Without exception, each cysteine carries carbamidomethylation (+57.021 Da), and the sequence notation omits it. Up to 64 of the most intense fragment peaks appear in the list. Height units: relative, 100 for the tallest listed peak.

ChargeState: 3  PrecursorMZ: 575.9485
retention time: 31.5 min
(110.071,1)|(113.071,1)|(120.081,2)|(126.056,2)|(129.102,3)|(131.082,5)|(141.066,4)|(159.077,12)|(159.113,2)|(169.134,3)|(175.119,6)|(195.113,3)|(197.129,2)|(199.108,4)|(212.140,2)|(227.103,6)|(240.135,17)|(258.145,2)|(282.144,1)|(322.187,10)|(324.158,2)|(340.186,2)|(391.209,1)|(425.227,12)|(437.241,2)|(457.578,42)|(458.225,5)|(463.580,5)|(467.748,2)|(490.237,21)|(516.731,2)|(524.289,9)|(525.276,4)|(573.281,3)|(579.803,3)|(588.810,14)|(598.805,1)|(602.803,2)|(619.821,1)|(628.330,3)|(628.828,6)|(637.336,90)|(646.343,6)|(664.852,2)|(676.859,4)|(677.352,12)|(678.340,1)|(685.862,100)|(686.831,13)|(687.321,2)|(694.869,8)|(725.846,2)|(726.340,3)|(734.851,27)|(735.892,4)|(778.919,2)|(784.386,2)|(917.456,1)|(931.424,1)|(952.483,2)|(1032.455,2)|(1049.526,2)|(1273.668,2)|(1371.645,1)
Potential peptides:
1. ASVPPELTASRQS(ph)FR (85%)
2. ASVPPELTAS(ph)RQSFR (10%)
Same sequence; the site is what is uncertain.
Precursor mass error: -0.6 ppm
Share of listed intensity explained: 70%
Protein: Segment polarity protein dishevelled homolog DVL-3 (DVL3, Q92997)
Location: 688-702
Measured neutral mass: 1724.824 Da
Termini: one end was not made by the enzyme
Assigned peaks for the leading candidate: 175.119: y1, 322.187: y2, 931.424: y7, 1032.455: y8, 516.731: y8^2, 573.281: y9^2, 1371.645: y11, 734.851: y12^2, 490.237: y12^3, 784.386: y13^2, 159.077: b2, 258.145: b3, 391.209: y3-H3PO4, 467.748: y8-H3PO4^2, 524.289: y9-H3PO4^2, 588.810: y10-H3PO4^2, 1273.668: y11-H3PO4, 637.336: y11-H3PO4^2, 685.862: y12-H3PO4^2, 725.846: y12-H2O^2, 726.340: y12-NH3^2, 778.919: y14-H3PO4^2, 141.066: b2-H2O, 240.135: b3-H2O, 131.082: a2, 169.134: VP-CO internal, 195.113: PP internal, 197.129: VP internal, 199.108: PE-CO internal, 227.103: PE internal, 324.158: PPE internal, 340.186: PEL internal, 437.241: PPEL internal, 120.081: imm. F

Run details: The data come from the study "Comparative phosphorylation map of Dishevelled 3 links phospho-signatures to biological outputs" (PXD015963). The sample under study is from Homo sapiens. Conditions of this sample: strain: HEK293T; material: cells, anti-FLAG immunoprecipitate (DVL3 gel band); genotype: FLAG-DVL3 overexpression; treatment: CK2α co-expression; extract: TiO2 phosphopeptide enrichment. The proteins were cleaved with trypsin. Instrument and fragmentation method: LTQ Orbitrap Elite, HCD.